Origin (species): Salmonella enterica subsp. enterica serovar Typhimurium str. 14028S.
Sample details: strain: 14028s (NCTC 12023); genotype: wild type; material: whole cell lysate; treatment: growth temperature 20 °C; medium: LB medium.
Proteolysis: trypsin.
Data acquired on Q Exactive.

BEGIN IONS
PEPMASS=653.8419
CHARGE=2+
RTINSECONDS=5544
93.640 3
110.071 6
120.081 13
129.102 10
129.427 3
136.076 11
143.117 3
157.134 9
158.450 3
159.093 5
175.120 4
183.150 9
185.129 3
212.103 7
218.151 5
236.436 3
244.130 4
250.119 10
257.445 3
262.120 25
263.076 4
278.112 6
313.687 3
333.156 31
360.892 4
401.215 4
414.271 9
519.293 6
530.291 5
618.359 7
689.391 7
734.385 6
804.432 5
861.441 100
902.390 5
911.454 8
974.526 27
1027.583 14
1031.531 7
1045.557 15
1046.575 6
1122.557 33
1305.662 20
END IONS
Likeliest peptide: FNAIGDAVSAVSR [firm, 99%]
Modified residues: none | Molecular formula: C56H91N17O19 | Calculated monoisotopic mass: 1305.6677 Da | Precursor mass error: +1.2 ppm | Measured neutral mass: 1305.669 Da | Stretches of unproven order: F1-N2, S9-S12
Ion assignments:
175.120 → y1
519.293 → y5
618.359 → y6
689.391 → y7
804.432 → y8
861.441 → y9
974.526 → y10
1045.557 → y11
262.120 → b2
333.156 → b3
157.134 → int. AI-CO
185.129 → int. AI
120.081 → imm F